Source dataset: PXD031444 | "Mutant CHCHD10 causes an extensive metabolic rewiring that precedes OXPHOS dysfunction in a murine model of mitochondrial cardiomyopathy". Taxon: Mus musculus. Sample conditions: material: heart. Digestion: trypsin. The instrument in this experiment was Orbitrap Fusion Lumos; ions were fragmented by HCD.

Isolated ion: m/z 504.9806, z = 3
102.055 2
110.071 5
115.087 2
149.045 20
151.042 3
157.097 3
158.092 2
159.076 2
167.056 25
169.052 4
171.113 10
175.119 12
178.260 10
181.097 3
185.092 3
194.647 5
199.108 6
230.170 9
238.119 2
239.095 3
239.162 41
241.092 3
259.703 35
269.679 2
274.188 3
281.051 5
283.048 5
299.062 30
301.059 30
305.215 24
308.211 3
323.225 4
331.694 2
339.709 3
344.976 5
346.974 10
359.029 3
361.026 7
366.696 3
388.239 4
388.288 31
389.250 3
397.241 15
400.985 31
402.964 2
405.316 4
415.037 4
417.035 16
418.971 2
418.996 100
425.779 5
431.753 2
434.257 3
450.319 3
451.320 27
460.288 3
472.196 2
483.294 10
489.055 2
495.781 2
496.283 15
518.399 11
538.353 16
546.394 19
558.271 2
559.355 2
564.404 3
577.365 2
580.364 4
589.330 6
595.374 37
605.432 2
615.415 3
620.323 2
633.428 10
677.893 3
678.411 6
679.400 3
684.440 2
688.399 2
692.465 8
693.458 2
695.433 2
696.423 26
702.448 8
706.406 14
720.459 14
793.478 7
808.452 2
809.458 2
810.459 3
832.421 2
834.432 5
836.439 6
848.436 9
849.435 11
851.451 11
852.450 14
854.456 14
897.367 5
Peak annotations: 451.32 = y1 | 538.35 = y2 | 269.68 = y2²⁺ | 595.37 = y3 | 696.42 = y4 | 793.48 = y5 | 397.24 = y5²⁺ | 546.39 = b2 | 633.43 = b3 | 720.46 = b4 | 577.37 = y3-H2O | 678.41 = y4-H2O | 679.40 = y4-NH3 | 339.71 = y4-H2O²⁺ | 388.24 = y5-H2O²⁺ | 431.75 = y6-H2O²⁺ | 615.42 = b3-H2O | 308.21 = b3-H2O²⁺ | 702.45 = b4-H2O | 405.32 = a1 | 518.40 = a2 | 605.43 = a3 | 692.47 = a4 | 305.22 = cleaved tag
Putative peptide: K(tmtpro)ISSPTGSK(tmtpro)
Conf.: 0.90
Modified residues: a TMTpro tag on K1 and a TMTpro tag on K9 | Elemental formula: C54[13C]14H119N13[15N]4O20 | Calculated mass: 1511.9168 Da | Precursor error: +2.1 ppm | Intensity explained: 28% | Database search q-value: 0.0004 | Neutral mass: 1511.920 Da | Order taken from the database: K1-I2